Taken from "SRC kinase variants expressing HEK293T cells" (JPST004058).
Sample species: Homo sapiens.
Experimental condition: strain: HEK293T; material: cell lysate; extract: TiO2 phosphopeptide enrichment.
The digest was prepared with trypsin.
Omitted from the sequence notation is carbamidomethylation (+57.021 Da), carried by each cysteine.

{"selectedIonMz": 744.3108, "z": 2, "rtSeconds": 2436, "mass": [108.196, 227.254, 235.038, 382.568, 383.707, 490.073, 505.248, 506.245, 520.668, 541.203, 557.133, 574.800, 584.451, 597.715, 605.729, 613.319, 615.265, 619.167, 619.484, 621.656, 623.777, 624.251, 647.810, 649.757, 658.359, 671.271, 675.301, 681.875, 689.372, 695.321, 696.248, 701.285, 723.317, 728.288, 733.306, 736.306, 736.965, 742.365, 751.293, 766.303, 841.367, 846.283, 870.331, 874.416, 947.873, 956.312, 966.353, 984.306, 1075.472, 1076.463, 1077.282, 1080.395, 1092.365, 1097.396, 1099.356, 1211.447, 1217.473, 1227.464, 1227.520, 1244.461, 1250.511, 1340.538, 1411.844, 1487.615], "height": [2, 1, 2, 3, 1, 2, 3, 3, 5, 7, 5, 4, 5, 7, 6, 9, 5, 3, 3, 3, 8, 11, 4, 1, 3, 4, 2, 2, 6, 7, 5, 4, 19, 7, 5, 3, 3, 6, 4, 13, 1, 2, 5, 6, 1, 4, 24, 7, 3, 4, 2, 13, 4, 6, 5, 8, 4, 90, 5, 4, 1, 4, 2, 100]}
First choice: FIFNY(ph)VY(ph)HPK
Confidence in the match: almost certain, 99%
PTMs: phosphorylation on Y5 and phosphorylation on Y7; Formula: C68H92N14O20P2; Error: -1.1 ppm; Share of listed intensity explained: 56%; Neutral mass: 1486.607 Da; Order not fixed by the main ion series: Y7-H8
Marked peaks:
624.251	y4
723.317	y5
966.353	y6
1080.395	y7
1227.464	y8
1340.538	y9
1244.461	b8
671.271	b9++
605.729	y8-NH3++
505.248	b4-NH3
695.321	parent-H3PO4++
1487.615	parent